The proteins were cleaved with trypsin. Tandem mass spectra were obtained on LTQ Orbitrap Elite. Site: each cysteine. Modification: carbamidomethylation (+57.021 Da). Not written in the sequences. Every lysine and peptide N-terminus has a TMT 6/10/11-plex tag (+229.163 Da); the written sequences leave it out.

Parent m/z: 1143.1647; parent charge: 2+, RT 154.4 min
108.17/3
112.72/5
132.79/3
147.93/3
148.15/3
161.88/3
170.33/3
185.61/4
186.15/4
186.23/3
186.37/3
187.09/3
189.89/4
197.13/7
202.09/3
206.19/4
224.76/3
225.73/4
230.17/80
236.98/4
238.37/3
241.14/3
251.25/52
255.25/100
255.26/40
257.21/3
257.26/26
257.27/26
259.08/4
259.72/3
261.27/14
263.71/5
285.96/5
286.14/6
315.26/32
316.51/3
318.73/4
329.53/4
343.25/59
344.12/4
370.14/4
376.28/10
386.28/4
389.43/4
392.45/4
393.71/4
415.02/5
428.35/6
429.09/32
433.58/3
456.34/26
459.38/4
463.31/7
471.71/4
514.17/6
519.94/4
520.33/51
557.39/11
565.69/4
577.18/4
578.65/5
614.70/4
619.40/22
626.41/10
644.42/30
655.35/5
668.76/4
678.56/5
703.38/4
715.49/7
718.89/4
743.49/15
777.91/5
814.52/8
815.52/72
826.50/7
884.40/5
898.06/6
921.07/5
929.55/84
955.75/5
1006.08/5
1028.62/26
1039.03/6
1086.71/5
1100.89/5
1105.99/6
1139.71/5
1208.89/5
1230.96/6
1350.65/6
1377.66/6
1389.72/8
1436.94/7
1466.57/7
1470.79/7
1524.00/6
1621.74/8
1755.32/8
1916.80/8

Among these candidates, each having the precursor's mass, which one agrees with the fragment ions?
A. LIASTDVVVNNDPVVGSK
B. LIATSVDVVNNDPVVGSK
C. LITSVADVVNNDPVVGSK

C, which is LITSVADVVNNDPVVGSK. Count the b and y ions that match: 10 for A, 11 for B and 14 for C.

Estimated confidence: very high
Ion assignments: 230.17: cleaved tag, 286.14: int. VAD, 315.26: a1, 343.25: b1, 344.12: int. NND, 376.28: y1, 428.35: a2, 456.34: b2, 463.31: y2, 520.33: y3, 557.39: b3, 619.40: y4, 626.41: b4-H2O, 644.42: b4, 715.49: a5, 743.49: b5, 814.52: b6, 815.52: y6, 929.55: b7, 1028.62: b8, 1470.79: b12